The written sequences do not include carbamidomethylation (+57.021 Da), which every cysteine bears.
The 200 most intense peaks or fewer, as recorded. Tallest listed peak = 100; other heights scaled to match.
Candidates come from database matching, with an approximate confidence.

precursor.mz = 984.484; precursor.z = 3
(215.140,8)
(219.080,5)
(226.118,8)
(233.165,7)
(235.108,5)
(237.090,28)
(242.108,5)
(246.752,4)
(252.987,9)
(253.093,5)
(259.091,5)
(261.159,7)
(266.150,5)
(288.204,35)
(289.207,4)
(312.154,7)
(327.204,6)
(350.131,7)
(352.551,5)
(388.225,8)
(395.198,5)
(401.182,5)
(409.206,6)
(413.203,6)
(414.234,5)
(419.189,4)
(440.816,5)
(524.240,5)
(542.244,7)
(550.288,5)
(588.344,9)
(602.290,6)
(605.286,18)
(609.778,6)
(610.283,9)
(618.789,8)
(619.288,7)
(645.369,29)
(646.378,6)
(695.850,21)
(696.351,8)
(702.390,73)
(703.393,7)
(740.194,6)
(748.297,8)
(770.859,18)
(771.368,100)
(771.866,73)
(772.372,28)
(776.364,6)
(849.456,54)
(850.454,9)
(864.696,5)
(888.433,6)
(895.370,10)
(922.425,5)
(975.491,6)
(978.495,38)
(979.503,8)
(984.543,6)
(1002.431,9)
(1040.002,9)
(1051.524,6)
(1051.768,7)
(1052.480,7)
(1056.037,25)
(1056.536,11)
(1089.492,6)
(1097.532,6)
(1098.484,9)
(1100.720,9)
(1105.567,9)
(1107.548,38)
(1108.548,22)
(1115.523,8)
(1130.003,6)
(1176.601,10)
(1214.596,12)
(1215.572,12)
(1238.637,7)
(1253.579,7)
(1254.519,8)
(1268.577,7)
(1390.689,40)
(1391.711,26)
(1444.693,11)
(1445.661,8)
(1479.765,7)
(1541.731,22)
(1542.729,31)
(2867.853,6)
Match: YGEFLYDNLVIFSPSVEEFGGSLNVR, very high, 99%
Elemental formula: C137H199N31O42 | Bond coverage: 13 of 25 | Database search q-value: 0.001 | Protein match: Dolichyl-diphosphooligosaccharide--protein glycosyltransferase 48 kDa subunit (NEMVEDRAFT_v1g186036, A7S5W3)
Fragment matches: 327.204 -> NLV internal, 350.131 -> b3, 388.225 -> y3, 413.203 -> PSVE internal, 414.234 -> SLNV internal, 419.189 -> FSPS internal, 542.244 -> PSVEE internal, 588.344 -> y5, 610.283 -> b5, 645.369 -> y6, 646.378 -> y6 13C, 695.850 -> y13^2, 696.351 -> y13^2 13C, 702.390 -> y7, 703.393 -> y7 13C, 849.456 -> y8, 850.454 -> y8 13C, 978.495 -> y9, 979.503 -> y9 13C, 1002.431 -> b8, 1098.484 -> b9-NH3, 1107.548 -> y10, 1108.548 -> y10 13C, 1115.523 -> b9, 1214.596 -> b10, 1390.689 -> y13

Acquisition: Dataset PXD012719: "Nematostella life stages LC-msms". In terms of species, the sample is from Nematostella vectensis. Eggs dejellied with cysteine; lysis in 8 M urea/ammonium bicarbonate, DTT/iodoacetamide, trypsin digestion, C18 StageTip desalting; nanoUHPLC 180-min gradient on 50 cm PepMap C18, Q Exactive Plus, data-dependent top-15 HCD. Digestion of the proteins employed trypsin. Peptides were fragmented with HCD.